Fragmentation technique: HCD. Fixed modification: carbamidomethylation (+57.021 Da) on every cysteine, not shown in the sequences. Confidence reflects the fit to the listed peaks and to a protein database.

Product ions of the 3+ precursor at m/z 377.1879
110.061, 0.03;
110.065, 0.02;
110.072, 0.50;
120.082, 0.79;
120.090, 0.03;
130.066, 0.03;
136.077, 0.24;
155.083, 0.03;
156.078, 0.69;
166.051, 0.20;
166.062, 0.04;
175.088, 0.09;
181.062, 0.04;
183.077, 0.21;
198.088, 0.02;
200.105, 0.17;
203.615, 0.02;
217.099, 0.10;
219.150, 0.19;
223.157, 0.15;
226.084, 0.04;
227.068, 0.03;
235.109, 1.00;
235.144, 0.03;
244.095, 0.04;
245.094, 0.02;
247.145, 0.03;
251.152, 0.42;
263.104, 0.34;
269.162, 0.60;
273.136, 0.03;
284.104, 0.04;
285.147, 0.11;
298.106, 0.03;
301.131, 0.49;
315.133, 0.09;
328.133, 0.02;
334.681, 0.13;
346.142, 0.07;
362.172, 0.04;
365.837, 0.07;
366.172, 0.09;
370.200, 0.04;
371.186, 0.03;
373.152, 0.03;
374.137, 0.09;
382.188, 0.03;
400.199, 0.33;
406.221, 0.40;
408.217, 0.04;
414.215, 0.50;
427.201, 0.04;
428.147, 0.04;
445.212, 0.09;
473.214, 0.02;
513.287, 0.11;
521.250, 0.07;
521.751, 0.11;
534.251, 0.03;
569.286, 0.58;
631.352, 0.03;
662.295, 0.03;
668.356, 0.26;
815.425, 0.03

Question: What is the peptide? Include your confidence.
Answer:
1) AQDFVYHLH | confident

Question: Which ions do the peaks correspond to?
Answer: y(1) at 156.08, y(2) at 269.16, y(3) at 406.22, y(3)^2 at 203.62, y(4) at 569.29, y(4)^2 at 285.15, y(5) at 668.36, y(5)^2 at 334.68, y(6) at 815.43, y(6)^2 at 408.22, b(2) at 200.11, b(3) at 315.13, y(2)-H2O at 251.15, y(8)-NH3^2 at 521.25, b(2)-NH3 at 183.08, b(3)-NH3 at 298.11, precursor-H2O^3 at 371.19, internal-FV-CO at 219.15, internal-DF-CO at 235.11, internal-QD at 244.10, internal-FV at 247.15, internal-DF at 263.10, internal-YH-CO at 273.14, internal-YH at 301.13, internal-DFV at 362.17, internal-VYH at 400.20, internal-YHL at 414.22, internal-VYHL at 513.29, imm(H) at 110.07, imm(F) at 120.08, imm(Y) at 136.08

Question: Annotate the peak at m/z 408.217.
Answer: The m/z 408.217 peak is y(6)^2, meaning the last 6 residues (FVYHLH), charge 2+.

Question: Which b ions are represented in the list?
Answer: b2 and b3.

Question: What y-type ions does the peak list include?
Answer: y1, y2, y3, y4, y5 and y6.

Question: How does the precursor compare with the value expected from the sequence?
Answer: Theoretical m/z 377.1857; mass error +5.9 ppm.